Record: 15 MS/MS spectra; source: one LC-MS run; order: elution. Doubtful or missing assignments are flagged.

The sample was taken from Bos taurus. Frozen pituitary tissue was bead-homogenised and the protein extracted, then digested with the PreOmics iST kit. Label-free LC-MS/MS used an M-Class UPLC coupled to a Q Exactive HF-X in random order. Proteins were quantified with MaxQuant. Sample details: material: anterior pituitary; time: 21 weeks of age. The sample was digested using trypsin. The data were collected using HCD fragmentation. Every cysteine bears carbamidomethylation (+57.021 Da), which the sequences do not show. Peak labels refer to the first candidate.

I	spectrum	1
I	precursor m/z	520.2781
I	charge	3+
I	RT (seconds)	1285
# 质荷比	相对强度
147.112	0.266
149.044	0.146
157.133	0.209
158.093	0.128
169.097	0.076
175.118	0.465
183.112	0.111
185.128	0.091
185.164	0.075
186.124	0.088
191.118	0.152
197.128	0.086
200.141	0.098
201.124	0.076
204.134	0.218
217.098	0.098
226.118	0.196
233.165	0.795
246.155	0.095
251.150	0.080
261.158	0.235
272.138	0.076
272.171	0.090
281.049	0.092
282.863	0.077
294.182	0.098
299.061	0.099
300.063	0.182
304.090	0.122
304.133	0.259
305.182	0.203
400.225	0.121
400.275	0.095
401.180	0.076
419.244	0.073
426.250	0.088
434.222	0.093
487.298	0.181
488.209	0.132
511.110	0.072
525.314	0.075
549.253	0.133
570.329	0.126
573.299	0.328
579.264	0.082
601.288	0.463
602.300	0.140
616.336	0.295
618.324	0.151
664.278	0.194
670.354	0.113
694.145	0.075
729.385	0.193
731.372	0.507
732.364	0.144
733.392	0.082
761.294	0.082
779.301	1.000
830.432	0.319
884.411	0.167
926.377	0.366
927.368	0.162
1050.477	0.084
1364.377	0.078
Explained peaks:
ion	m/z
y1	175.118
y2	246.155
y4	487.298
y5	616.336
y6	731.372
y7	830.432
b2	272.138
b3	401.180
b4	488.209
b5	601.288
b6	729.385
y1-17	158.093
a5	573.299
Candidate: RDESLKVDEQLAR (near certain, 99%)
Further peaks fit a co-eluting peptide: LFDDDETGK, charge 2, m/z 520.23; its peaks: y1 147.112, y2 204.134, b2 261.158, y3 305.182, y4 434.222, y5 549.253, y6 664.278, y7 779.301, y8 926.377

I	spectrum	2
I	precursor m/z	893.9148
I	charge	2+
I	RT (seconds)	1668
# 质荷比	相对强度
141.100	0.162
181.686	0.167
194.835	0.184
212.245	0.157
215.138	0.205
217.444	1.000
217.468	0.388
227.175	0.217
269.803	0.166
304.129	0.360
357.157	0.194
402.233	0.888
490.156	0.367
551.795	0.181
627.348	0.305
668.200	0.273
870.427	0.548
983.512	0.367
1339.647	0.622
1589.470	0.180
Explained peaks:
ion	m/z
y4	402.233
y6	627.348
y9	870.427
y10	983.512
PMQ internal	357.157
Candidate: GSSSEPMQLGGEPQPASK (very likely, 90%)

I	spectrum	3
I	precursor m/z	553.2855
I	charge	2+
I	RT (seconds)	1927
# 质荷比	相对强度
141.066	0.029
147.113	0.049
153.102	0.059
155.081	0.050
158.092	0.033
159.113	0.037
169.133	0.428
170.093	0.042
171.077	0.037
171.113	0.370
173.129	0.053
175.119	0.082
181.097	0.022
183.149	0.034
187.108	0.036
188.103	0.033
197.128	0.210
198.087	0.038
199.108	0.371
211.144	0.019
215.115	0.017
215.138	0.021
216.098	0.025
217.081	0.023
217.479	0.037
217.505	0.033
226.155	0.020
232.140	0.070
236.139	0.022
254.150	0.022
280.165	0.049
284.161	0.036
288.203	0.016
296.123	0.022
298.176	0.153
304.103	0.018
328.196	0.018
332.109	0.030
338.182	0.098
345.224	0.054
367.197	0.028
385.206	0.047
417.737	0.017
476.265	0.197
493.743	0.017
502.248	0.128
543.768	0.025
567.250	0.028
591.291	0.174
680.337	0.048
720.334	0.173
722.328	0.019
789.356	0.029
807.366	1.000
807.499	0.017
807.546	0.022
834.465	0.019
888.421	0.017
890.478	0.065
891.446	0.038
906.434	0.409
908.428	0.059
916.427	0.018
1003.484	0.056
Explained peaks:
ion	m/z
y1	175.119
y2	338.182
y4	567.250
y5	680.337
y7	890.478
b2	216.098
y1-17	158.092
b2-18	198.087
b3-17	296.123
a2	188.103
Candidate: QSPLLNDYR (very likely, 90%)
Further peaks fit a co-eluting peptide: TPVSEDMLGR, charge 2, m/z 552.77; its peaks: b2 199.108, y2 232.140, b3 298.176, y3 345.224, b4 385.206, y4 476.265, y5 591.291, y6 720.334, y7 807.366, y8 906.434, y9 1003.484

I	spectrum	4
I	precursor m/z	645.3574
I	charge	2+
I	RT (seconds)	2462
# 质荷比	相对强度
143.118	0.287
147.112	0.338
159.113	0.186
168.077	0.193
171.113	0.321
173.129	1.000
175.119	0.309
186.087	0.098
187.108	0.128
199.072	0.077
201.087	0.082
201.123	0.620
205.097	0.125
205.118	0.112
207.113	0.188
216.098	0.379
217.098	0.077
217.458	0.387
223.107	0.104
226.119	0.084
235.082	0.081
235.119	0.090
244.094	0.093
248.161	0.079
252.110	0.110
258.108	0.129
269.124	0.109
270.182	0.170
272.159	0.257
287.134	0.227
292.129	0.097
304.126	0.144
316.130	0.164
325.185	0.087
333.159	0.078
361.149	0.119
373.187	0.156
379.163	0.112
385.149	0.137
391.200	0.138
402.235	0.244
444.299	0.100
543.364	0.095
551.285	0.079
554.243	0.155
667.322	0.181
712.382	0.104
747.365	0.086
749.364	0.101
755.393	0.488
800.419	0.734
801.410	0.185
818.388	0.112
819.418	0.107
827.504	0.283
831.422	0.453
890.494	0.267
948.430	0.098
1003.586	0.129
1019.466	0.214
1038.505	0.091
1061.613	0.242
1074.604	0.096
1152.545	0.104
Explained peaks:
ion	m/z
y1	147.112
y9	890.494
y10	1003.586
b2	216.098
b3	287.134
b2-17	199.072
b3-18	269.124
Candidate: NTAIASVSQLASK (very likely, 90%)

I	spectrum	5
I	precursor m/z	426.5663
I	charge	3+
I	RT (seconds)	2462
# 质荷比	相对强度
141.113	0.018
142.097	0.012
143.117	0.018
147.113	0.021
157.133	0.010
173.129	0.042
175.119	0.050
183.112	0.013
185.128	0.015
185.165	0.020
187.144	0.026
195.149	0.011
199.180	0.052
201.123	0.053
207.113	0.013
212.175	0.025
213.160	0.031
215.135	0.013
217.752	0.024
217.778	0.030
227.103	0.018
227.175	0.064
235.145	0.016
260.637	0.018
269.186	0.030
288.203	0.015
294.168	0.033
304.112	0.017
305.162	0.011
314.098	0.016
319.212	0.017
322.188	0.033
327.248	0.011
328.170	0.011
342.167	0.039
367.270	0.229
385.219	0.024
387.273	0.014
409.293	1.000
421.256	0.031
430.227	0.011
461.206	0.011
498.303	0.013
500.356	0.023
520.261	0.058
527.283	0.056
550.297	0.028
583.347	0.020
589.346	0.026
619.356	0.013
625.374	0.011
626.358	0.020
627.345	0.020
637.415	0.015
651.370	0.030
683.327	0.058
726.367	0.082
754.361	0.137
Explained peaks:
ion	m/z
y1	175.119
y2	322.188
y3	421.256
y4	550.297
b3	385.219
b4	498.303
b5	627.345
y2-17	305.162
Candidate: IRDLETEVFR (very likely, 90%)

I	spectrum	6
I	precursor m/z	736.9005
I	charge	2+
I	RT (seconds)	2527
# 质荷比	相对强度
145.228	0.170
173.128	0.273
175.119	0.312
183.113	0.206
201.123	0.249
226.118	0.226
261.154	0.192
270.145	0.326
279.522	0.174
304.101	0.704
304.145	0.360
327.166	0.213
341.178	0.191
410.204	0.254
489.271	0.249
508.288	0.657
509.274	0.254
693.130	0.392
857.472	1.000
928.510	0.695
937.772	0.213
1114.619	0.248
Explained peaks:
ion	m/z
y2	261.154
y4	489.271
y8	857.472
y9	928.510
y11	1114.619
b2	201.123
b2-18	183.113
b3-18	270.145
b4-18	341.178
a2	173.128
APSA internal	327.166
Candidate: VTSASVAPSALDLNK (very likely, 90%)

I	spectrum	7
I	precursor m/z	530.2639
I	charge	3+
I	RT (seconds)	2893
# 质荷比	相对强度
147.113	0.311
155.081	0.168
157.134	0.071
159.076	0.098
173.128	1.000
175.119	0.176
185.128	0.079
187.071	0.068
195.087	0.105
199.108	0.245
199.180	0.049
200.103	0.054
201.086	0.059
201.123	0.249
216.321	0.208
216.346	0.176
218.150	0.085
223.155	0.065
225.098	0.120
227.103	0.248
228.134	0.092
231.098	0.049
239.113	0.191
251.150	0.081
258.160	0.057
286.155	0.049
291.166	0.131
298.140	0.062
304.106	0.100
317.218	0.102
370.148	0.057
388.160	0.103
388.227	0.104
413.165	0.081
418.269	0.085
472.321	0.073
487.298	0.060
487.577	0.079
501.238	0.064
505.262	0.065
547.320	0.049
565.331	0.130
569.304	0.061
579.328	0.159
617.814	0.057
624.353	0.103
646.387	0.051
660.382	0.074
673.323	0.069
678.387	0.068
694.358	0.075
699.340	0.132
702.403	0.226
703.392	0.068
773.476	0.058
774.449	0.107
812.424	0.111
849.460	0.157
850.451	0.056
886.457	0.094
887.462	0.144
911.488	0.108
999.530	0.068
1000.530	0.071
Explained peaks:
ion	m/z
y1	147.113
y3	317.218
y4	418.269
y5	565.331
y6	702.403
y7	849.460
y11^2	617.814
y13^3	487.577
y4-17^2	201.123
y5-18	547.320
y12-18^2	673.323
Candidate: AGPEADAQFHFTGIK (near certain, 99%)

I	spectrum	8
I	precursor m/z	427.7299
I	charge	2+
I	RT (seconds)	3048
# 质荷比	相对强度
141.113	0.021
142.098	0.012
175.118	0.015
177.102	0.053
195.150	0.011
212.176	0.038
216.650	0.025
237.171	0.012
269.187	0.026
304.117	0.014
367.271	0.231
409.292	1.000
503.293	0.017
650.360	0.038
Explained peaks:
ion	m/z
y1	175.118
y4	503.293
y5	650.360
a2	177.102
Candidate: GFFNTLR (very likely, 90%)

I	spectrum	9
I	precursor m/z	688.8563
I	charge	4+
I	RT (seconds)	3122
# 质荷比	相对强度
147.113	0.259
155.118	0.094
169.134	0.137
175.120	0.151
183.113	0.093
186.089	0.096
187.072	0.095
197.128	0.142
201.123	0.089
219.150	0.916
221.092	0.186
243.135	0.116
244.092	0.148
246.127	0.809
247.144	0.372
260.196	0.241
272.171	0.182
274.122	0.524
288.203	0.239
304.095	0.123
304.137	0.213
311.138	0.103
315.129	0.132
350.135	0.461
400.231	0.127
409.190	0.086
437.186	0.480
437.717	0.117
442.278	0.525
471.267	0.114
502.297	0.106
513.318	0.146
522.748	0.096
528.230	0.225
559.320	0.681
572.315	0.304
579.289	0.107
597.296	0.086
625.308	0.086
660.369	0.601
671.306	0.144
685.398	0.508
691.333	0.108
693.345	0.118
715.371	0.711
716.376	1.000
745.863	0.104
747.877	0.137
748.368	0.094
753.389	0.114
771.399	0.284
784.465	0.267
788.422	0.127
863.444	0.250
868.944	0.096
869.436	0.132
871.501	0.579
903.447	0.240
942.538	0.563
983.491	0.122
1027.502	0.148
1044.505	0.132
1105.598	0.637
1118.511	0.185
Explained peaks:
ion	m/z
y1	147.113
y2	260.196
y4	502.297
y5	559.320
y6	660.369
y7	788.422
y8	903.447
b2	247.144
b12^2	691.333
b13^2	747.877
b15^2	868.944
b23^3	869.436
y4-17^2	243.135
y7-17	771.399
a2	219.150
ANE internal	315.129
Candidate: VFANEVNAHRDQIIELDQTGNQLK (very likely, 90%)

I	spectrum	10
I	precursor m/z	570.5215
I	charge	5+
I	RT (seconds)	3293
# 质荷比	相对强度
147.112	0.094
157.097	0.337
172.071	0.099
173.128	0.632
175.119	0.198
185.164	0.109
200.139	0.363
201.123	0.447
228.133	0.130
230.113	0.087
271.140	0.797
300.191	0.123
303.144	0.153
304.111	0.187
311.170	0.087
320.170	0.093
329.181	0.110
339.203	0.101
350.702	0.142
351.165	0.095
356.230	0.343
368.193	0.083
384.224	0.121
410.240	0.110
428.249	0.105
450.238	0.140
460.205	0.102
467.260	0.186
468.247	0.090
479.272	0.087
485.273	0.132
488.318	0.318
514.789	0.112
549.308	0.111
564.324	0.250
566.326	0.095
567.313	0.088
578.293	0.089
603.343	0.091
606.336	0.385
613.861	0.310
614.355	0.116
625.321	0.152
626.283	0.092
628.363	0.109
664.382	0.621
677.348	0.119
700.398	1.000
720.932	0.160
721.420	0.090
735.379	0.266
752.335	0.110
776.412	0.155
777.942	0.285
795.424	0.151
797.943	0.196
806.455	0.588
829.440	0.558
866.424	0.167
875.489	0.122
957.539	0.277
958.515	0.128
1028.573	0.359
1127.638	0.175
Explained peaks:
ion	m/z
y1	147.112
y6	677.348
y7	776.412
y8	875.489
y13^3	485.273
b2	201.123
b19-17^2	1028.573
a2	173.128
Candidate: ISISDVDNKKPVVTIHNLVVSEGEKK (toss-up, 60%)
Further peaks fit a co-eluting peptide: VGNLTVVAKEPDSILR, charge 3, m/z 571.00; its peaks: b2 157.097, y1 175.119, b3 271.140, b4 384.224, y4 488.318, y5 603.343, y6 700.398, y7 829.440, y8 957.539, y10 1127.638

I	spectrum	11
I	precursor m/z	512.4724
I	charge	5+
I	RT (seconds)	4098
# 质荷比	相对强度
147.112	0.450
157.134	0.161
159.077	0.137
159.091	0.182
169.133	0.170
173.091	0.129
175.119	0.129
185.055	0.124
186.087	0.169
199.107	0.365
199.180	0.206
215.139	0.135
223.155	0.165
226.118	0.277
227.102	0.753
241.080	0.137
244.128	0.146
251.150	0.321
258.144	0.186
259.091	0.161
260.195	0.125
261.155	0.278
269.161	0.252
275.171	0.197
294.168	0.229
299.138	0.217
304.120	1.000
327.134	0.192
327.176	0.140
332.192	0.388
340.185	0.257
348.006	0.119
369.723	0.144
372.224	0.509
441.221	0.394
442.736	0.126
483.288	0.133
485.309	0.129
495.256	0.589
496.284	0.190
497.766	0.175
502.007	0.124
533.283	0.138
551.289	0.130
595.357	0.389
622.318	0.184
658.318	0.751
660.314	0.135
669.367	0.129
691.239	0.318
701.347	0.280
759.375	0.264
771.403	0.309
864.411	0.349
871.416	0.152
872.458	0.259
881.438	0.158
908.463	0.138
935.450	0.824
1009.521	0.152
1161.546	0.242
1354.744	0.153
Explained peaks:
ion	m/z
y1	147.112
y2	275.171
y4	551.289
y5	622.318
y6	759.375
y7	872.458
y8	1009.521
b2	294.168
b7	881.438
b7^2	441.221
b8^2	497.766
b9^2	533.283
y2-17	258.144
b7-17	864.411
Candidate: HRLVNTCLAEELLHIHAFEQK (near certain, 99%)

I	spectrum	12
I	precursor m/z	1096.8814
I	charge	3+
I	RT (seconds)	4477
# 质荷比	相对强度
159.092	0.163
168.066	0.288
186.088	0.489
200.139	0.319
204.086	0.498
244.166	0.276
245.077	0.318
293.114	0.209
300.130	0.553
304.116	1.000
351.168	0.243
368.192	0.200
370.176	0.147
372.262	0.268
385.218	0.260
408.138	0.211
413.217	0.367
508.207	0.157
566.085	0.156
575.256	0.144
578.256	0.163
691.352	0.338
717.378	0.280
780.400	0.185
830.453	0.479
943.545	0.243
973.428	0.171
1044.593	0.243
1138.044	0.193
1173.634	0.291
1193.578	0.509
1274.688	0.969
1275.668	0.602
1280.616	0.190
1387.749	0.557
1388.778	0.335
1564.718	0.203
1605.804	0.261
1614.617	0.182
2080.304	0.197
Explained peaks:
ion	m/z
y2	244.166
y3	372.262
y6	717.378
y7	830.453
y8	943.545
y9	1044.593
y10	1173.634
y11	1274.688
y12	1387.749
b2	200.139
b13	1193.578
b14	1280.616
b18-18	1564.718
Candidate: KAPGFGGFGSSTVSGGSTTSMITETIIETDKPK (very likely, 90%)

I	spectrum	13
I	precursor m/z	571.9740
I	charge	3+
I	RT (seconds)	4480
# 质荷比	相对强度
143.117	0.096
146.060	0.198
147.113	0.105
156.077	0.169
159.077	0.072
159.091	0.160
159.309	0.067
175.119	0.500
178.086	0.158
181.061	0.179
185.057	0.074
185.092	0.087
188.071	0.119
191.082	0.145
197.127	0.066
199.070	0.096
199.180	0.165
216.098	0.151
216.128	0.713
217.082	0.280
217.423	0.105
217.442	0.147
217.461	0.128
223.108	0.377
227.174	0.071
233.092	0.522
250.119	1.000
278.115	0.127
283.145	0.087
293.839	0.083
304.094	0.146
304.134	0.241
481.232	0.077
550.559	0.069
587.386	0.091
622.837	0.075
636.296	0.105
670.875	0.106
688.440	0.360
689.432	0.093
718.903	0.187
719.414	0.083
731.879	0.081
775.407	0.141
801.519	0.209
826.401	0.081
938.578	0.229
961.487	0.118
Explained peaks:
ion	m/z
y1	175.119
y5	587.386
y6	688.440
y7	801.519
y8	938.578
y12^2	718.903
b2	278.115
a2	250.119
imm W	159.091
Candidate: NYPSWQHITLSVLR (very likely, 90%)

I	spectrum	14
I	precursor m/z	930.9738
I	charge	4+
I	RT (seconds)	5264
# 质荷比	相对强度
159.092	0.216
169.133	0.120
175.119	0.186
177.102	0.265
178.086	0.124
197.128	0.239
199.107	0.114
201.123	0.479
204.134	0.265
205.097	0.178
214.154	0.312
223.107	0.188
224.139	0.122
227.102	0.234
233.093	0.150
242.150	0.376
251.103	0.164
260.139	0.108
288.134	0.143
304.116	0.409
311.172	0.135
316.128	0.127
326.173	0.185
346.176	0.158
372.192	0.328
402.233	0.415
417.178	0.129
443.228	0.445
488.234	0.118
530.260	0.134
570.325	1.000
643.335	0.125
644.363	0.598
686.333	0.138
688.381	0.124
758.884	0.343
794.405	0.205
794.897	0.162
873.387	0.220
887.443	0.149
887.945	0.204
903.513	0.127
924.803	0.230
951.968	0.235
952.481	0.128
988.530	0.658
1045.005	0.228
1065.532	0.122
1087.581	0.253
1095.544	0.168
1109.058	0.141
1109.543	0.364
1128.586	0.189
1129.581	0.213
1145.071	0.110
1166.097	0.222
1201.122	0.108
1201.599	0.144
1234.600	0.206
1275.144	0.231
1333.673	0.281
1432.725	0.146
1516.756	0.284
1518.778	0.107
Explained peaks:
ion	m/z
y2	204.134
y6	644.363
y11	1128.586
y14	1516.756
y14^2	758.884
y15^2	794.405
y17^2	887.443
y18^2	951.968
y19^2	1045.005
y20^2	1095.544
y21^2	1145.071
b2	205.097
b5	530.260
b12	1234.600
b13	1333.673
b14	1432.725
a2	177.102
TWE internal	417.178
imm W	159.092
y17^2 iso1	887.945
y11 iso1	1129.581
Candidate: GFPEVSFKPSSAVVVTWESVAPYQGPSKDPTLEGK (very likely, 90%)

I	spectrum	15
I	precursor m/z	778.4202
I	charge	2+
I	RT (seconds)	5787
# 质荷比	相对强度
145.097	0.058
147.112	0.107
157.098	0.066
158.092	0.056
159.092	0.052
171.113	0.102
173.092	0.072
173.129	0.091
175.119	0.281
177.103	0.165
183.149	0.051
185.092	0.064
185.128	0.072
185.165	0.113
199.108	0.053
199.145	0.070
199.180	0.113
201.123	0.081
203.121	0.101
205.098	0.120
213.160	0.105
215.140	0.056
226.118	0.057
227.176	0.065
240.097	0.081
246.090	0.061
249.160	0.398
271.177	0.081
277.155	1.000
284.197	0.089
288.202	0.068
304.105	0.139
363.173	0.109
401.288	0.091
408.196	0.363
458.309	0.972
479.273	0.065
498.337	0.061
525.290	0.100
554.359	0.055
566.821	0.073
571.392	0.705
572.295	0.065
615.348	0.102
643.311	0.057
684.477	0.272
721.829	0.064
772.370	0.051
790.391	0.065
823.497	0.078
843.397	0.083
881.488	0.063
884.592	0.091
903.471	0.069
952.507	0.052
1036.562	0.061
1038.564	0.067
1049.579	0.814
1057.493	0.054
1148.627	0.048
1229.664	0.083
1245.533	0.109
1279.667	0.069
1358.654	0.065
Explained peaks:
ion	m/z
y1	147.112
y8	881.488
y9	952.507
y10	1049.579
y10^2	525.290
y11	1148.627
y12	1279.667
b2	277.155
b3	408.196
a2	249.160
Candidate: YLMVPAFQGAFALK (very likely, 90%)